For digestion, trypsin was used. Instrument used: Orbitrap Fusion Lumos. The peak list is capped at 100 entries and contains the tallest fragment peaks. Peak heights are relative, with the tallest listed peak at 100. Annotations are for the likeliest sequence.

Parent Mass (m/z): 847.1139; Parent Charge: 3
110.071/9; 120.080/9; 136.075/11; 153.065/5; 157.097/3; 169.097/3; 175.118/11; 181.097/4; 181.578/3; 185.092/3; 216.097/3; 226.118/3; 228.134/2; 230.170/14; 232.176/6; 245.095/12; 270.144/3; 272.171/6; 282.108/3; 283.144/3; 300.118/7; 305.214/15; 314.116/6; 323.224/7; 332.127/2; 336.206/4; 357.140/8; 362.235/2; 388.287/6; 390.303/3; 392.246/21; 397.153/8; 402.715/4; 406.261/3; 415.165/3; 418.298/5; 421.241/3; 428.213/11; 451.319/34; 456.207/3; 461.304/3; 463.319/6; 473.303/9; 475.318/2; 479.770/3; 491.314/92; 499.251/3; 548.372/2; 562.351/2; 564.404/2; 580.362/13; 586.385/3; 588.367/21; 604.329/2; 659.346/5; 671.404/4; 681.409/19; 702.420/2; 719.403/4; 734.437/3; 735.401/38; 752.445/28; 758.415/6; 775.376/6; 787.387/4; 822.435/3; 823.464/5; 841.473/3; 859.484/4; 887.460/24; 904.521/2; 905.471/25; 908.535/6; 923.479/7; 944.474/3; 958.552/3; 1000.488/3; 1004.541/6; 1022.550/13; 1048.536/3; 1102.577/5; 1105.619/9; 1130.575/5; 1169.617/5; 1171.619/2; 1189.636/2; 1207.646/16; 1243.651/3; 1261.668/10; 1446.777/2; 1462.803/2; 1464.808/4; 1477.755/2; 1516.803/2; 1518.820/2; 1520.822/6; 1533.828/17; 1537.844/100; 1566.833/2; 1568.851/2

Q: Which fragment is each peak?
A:
b2+: 491.314
b4+: 735.401
y1+: 451.319
y4+: 752.445
b6-H2O+: 905.471
b3+: 588.367
b1+: 392.246
y3+: 681.409
y9+: 1207.646
whole tag: 305.214
y2+: 580.362
b7+: 1022.550
int. PM(ox): 245.095
immonium Y: 136.075
b8-CH4SO+: 1105.619
b2-H2O+: 473.303
immonium F: 120.080
int. PSDG: 357.140
b6+: 923.479
int. PSD: 300.118
y6+: 908.535
a2+: 463.319
b7-H2O+: 1004.541
int. PM(ox)S-H2O: 314.116
b8+: 1169.617
b6-CH4SO+: 859.484
b4-CH4SO+: 671.404
y4-H2O+: 734.437
int. PS: 185.092
int. GV: 157.097
int. PSD-H2O: 282.108
b7-CH4SO+: 958.552
b5+: 822.435
int. PSDGV: 456.207
y2-H2O+: 562.351
int. GVA: 228.134
y9++: 604.329
int. PM(ox)S: 332.127
y9-H2O+: 1189.636

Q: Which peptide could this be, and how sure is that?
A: (tmtpro)-SVPM(ox)STVFYPSDGVATEK(tmtpro) (high, 99%)

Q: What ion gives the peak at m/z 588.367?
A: m/z 588.367: b3+, the first 3 residues (SVP), charge 1+.

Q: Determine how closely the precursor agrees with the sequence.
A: +1.0 ppm, based on a calculated m/z of 847.1130.

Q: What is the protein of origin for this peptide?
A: Transketolase (Tkt, P40142), residues 439 to 456.

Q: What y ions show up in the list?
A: y1, y2, y3, y4, y6 and y9.